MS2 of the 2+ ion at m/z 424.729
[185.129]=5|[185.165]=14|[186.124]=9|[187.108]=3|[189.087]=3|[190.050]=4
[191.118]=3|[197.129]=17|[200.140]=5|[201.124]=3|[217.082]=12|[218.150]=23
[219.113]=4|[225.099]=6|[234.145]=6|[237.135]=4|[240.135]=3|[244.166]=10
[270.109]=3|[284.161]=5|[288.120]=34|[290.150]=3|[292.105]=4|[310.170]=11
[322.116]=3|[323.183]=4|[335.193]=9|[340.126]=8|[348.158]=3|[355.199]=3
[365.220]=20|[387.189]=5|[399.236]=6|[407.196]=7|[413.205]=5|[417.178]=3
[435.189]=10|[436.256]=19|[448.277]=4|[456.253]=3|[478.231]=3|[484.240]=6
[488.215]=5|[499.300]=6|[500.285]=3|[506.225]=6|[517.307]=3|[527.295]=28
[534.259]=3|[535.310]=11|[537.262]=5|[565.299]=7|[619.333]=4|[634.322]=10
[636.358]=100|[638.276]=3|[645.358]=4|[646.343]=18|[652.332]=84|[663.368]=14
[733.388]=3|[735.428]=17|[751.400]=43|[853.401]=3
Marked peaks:
197.13,b2
200.14,y2-H2O
201.12,y2-NH3
218.15,y2
270.11,SEA-H2O internal
284.16,b3
288.12,SEA internal
290.15,AFA internal
348.16,EAF internal
365.22,y3
387.19,VSEA internal
413.21,b4
435.19,SEAF internal
436.26,y4
456.25,a5
484.24,b5
565.30,y5
634.32,y6-H2O
652.33,y6
733.39,y7-H2O
751.40,y7
Peptide call: PVSEAFAK
Reliability: confident, 99%
Formula: C39H61N9O12 | Intensity explained: 45% | Protein: Putative proline--tRNA ligase YHR020W (YHR020W, P38708) | Protein positions: 2-9 | Species: Saccharomyces cerevisiae | Observed mass: 847.443 Da | Order not fixed by the main ion series: A7-K8

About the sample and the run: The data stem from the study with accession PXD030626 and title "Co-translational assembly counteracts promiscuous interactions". Taxonomy: Saccharomyces cerevisiae. The sample: material: affinity pull-down eluate. Digested with trypsin. The data come from Orbitrap Fusion Lumos. The peak lists were processed by MaxQuant, which moves fragments of known charge to their 1+ m/z.